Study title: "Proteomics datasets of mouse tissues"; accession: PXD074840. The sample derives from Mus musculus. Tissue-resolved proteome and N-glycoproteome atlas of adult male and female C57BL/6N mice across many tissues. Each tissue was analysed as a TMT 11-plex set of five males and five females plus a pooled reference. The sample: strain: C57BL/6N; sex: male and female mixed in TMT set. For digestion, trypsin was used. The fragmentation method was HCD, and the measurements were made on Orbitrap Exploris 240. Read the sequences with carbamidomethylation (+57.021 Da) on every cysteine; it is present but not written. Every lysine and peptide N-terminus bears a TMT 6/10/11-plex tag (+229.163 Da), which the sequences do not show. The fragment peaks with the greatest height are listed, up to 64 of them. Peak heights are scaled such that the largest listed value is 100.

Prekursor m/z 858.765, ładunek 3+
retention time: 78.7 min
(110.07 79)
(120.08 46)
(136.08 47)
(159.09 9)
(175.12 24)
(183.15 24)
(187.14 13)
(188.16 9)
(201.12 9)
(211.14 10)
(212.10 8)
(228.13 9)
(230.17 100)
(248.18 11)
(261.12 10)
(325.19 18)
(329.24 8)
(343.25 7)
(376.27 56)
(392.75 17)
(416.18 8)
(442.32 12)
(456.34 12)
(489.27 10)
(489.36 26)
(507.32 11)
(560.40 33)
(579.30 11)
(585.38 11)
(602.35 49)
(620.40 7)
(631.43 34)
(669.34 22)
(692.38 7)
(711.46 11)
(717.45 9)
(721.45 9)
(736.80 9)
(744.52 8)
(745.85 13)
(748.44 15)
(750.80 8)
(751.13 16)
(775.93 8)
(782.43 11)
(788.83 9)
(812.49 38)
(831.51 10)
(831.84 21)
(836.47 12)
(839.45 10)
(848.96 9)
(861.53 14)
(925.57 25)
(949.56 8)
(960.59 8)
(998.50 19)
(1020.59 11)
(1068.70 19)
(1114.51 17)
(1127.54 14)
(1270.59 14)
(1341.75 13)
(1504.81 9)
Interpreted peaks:
m/z 376.27: y1
m/z 507.32: y2
m/z 620.40: y3
m/z 721.45: y4
m/z 836.47: y5
m/z 949.56: y6
m/z 1020.59: y7
m/z 998.50: y15^2
m/z 579.30: b3
m/z 692.38: b4
m/z 839.45: b5
m/z 1114.51: b7
m/z 1270.59: b9
m/z 110.07: immonium H
m/z 120.08: immonium F
m/z 230.17: whole tag
Proposed peptides: {"SFDIFCDVGHM[Oxidation]ALDTLMK": "99%"}
Mods: oxidation on M11 | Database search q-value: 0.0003 | Measured neutral mass: 2573.273 Da | Order taken from the database: S1-D3, C6-D7, V8-G9, H10-M11